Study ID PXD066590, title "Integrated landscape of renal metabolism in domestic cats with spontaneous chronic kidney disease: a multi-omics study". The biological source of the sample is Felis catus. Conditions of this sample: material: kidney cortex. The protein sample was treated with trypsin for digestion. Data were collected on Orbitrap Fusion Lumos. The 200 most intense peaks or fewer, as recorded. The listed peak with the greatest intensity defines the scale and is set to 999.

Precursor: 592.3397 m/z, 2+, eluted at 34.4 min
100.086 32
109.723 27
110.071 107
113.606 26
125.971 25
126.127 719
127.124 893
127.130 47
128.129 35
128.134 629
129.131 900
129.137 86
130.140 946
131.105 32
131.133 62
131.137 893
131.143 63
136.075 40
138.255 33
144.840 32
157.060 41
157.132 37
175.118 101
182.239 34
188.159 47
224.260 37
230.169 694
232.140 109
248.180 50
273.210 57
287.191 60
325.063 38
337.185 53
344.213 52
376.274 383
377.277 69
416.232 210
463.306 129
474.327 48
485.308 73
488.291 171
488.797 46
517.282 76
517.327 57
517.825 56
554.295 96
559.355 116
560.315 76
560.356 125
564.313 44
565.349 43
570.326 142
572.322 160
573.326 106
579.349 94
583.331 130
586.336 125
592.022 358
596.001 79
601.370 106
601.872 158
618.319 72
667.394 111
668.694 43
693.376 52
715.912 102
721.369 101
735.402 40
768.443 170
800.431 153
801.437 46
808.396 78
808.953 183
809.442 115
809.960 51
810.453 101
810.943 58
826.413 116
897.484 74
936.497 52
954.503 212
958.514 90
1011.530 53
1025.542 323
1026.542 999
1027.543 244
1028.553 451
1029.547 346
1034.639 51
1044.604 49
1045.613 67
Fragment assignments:
m/z 376.274: y1 +K(+229.16)
m/z 463.306: y2 +S
m/z 667.394: y4 +GF
m/z 768.443: y5 +T
m/z 897.484: y6 +Q(+0.98)
m/z 287.191: b1 +(+229.16)-G
m/z 416.232: b2 +Q(+0.98)
m/z 517.282: b3 +T
m/z 721.369: b5 +GF
m/z 808.396: b6 +S
m/z 693.376: a5
m/z 583.331: precursor-H2O^2
m/z 230.169: cleaved tag
m/z 126.127: tag reporter
m/z 127.124: tag reporter
m/z 127.130: tag reporter
m/z 128.129: tag reporter
m/z 128.134: tag reporter
m/z 129.131: tag reporter
m/z 129.137: tag reporter
m/z 130.140: tag reporter
m/z 131.133: tag reporter
m/z 131.137: tag reporter
m/z 131.143: tag reporter
m/z 377.277: y1 M+1
Best candidate: (+229.16)-GQ(+0.98)TGFSK(+229.16)
How sure: 98%
Elemental formula: C47[13C]8H88N10[15N]2O16
Theoretical neutral mass: 1182.6650 Da
Error: -0.2 ppm
Cleavages seen: 5 of 6
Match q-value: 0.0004
Protein match: 4-aminobutyrate aminotransferase, mitochondrial (ABAT, A0ABI7WPM3)
Position in protein: 185-191
Precursor neutral mass: 1182.665 Da
Order not fixed by the main ion series: G4-F5